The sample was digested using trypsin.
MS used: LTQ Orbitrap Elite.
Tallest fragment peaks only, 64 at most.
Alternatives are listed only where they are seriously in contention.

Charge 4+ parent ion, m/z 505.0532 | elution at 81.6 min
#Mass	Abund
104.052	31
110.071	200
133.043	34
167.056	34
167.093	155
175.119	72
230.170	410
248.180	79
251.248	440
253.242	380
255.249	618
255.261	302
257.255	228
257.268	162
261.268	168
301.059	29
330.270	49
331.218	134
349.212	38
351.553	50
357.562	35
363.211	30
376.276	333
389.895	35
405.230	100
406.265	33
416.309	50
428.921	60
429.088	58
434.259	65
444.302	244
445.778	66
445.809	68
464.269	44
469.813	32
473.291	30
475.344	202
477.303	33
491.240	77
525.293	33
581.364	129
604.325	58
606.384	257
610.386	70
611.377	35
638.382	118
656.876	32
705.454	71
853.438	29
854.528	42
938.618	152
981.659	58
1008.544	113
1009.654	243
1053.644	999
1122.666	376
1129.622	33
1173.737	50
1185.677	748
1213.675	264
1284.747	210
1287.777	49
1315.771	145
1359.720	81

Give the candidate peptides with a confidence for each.
[+229.1629]-TLHK[+229.1629]DC[+57.0215]VVMVK[+229.1629]
Confidence: 0.99
Alternative assignments: none close

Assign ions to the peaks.
- 1053.644: b5
- 1185.677: a6
- 230.170: whole tag
- 376.276: y1
- 1213.675: b6
- 606.384: y3
- 444.302: b2
- 475.344: y2
- 110.071: immonium H
- 938.618: b4
- 331.218: b1
- 581.364: b3
- 405.230: b6^3+
- 705.454: y4
- 416.309: a2
- 133.043: immonium C(cam)
- 656.876: b7^2+
- 469.813: b4^2+
- 104.052: immonium M